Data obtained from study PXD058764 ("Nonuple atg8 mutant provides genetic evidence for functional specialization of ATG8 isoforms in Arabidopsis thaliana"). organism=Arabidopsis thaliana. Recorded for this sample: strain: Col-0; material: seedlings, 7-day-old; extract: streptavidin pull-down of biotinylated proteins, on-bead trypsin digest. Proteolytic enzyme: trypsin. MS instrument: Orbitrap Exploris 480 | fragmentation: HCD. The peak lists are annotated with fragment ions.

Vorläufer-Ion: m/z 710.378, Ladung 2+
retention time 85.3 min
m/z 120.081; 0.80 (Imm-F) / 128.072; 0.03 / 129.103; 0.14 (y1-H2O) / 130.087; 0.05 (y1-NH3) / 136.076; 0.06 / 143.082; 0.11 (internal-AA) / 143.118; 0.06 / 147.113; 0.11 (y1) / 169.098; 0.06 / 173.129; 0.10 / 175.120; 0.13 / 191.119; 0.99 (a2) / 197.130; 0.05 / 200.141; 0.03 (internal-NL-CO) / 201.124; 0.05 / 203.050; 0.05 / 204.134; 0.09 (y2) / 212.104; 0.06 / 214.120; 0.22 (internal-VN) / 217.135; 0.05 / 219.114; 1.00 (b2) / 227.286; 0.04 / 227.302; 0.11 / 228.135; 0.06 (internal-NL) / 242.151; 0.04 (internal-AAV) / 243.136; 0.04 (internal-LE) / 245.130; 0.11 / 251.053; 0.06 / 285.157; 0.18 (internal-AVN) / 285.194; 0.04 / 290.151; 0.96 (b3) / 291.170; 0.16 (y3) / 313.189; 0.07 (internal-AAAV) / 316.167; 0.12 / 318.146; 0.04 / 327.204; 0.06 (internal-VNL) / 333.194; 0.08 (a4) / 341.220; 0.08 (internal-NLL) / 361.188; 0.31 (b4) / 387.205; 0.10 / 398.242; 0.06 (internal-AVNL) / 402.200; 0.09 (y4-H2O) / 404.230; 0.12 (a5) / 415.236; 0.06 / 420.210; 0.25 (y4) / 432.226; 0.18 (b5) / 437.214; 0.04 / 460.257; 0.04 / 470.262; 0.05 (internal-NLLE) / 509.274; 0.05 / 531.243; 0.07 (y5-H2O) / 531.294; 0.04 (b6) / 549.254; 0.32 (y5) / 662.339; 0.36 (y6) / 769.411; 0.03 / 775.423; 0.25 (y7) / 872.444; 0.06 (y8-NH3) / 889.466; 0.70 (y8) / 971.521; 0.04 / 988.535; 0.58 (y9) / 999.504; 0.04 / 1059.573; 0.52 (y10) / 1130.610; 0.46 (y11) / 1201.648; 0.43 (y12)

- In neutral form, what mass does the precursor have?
  The calculation (m/z − 1.00728) × 2 returns 1418.741 Da.

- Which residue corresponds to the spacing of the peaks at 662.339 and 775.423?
  A gap of 113.084 fits leucine or isoleucine (L/I), residue mass 113.084.

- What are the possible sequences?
  AFAAAVNLLEESGK 99%

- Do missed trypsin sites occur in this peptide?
  No, none.